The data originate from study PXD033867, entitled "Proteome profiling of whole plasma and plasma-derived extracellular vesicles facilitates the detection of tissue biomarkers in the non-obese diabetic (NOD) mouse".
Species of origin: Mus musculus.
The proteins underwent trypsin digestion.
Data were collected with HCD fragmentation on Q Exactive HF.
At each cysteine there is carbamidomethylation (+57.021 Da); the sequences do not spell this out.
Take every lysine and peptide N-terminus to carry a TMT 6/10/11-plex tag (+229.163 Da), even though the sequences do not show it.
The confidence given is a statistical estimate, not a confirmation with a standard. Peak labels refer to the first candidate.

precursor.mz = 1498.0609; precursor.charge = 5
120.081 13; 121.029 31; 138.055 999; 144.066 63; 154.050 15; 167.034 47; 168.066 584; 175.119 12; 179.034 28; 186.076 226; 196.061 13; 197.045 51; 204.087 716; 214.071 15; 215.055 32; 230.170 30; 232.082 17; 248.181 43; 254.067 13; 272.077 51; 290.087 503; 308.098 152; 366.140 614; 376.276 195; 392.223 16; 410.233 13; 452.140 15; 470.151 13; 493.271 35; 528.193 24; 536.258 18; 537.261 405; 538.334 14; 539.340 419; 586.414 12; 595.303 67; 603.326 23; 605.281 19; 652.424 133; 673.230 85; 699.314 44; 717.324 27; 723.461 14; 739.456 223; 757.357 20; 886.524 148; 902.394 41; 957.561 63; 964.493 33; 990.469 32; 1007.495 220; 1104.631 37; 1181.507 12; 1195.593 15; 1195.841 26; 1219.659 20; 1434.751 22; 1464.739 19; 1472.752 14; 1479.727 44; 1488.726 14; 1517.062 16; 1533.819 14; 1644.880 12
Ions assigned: none
Sequences that fit: not identified
Neutral mass: 7485.268 Da